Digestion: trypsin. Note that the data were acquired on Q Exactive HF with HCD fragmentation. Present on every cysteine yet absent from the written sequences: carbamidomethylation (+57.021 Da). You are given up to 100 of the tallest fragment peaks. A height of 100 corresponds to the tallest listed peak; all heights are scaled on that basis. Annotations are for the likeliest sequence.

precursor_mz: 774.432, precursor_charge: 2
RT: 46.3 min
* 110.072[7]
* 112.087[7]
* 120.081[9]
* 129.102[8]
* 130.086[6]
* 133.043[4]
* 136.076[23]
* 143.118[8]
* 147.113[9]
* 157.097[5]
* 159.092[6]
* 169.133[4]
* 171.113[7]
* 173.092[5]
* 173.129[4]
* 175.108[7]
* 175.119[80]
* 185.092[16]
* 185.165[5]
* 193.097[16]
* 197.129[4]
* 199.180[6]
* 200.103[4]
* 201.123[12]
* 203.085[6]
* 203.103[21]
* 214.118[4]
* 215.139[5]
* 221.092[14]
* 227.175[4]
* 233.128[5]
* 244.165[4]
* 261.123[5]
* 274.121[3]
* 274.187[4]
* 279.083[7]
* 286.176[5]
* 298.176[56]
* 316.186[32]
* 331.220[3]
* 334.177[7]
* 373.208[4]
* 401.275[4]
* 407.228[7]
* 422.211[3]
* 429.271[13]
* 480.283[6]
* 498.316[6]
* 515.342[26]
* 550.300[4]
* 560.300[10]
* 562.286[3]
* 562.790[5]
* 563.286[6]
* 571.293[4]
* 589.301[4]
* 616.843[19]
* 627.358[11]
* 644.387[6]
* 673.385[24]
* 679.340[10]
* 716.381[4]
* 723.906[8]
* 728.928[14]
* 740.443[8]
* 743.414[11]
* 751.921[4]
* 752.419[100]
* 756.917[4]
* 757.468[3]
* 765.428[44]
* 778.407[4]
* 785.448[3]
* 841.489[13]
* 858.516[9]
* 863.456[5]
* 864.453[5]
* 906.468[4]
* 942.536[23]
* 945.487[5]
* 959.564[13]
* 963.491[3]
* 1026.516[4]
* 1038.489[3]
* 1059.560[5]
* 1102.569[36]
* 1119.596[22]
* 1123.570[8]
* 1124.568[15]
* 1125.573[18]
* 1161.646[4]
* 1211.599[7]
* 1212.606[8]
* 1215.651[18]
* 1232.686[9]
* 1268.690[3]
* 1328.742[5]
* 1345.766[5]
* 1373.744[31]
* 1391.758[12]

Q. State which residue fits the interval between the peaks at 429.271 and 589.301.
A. A difference of 160.030 is observed; it matches cysteine (C) with carbamidomethylation, residue mass 160.031.

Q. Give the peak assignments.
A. 175.119 (y1), 331.220 (y2), 515.342 (y4), 644.387 (y5), 757.468 (y6), 858.516 (y7), 959.564 (y8), 480.283 (y8²⁺), 1119.596 (y9), 560.300 (y9²⁺), 1232.686 (y10), 616.843 (y10²⁺), 1345.766 (y11), 673.385 (y11²⁺), 723.906 (y12²⁺), 203.103 (b2), 316.186 (b3), 429.271 (b4), 589.301 (b5), 1373.744 (b12), 498.316 (y4-NH3), 627.358 (y5-NH3), 740.443 (y6-NH3), 841.489 (y7-NH3), 942.536 (y8-NH3), 1102.569 (y9-NH3), 1215.651 (y10-NH3), 1328.742 (y11-NH3), 185.092 (b2-H2O), 298.176 (b3-H2O), 571.293 (b5-H2O), 175.108 (a2), 401.275 (a4), 765.428 (precursor-H2O²⁺), 197.129 (internal-TL-H2O), 199.180 (internal-LL-CO), 215.139 (internal-TL), 227.175 (internal-LL), 274.121 (internal-LC), 112.087 (Imm-R-NH3), 133.043 (Imm-C(cam))

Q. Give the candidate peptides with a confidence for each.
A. TTLLCTTIEALRR (confident, 99%)